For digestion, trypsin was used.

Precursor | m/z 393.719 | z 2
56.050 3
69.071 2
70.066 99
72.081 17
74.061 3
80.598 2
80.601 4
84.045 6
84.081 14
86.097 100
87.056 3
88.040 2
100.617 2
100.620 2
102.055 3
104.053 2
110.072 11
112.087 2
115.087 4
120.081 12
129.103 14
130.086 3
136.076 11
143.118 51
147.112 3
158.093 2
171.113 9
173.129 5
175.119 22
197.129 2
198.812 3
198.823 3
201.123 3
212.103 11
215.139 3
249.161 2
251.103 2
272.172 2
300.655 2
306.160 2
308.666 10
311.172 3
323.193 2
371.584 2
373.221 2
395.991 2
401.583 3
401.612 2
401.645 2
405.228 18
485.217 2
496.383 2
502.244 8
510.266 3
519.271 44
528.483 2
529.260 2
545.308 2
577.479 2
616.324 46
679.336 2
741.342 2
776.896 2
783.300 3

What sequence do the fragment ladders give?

The uncharged mass of the precursor at m/z 393.719 (2+) is 785.423 Da.

In the y series, reading runs from the C-terminus and begins at water plus a proton (19.018):
y1 175.119: +156.101 = R
y2 306.160: +131.041 = M
y3 405.228: +99.068 = V
y4 519.271: +114.043 = N
y5 616.324: +97.053 = P
From the last y ion to the whole peptide (MH+): 170.11 = possibly A + V, or G + L/I (order not shown)

From these steps alone: <gap 170.11>PNVMR.

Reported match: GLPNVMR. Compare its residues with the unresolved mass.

170.11: GL, 170.106 by calculation
The whole peptide comes to 785.422 Da, against 785.423 measured.

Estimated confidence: 0.99
Peak identities:
y1	175.12
y2	306.16
y3	405.23
y4	519.27
y5	616.32
y5²⁺	308.67
b2	171.11
y1-NH3	158.09
y4-NH3	502.24
a2	143.12
int PN	212.10
int PNV	311.17
imm(P)	70.07
imm(V)	72.08
imm(L/I)	86.10
imm(N)	87.06
imm(M)	104.05
imm(R-NH3)	112.09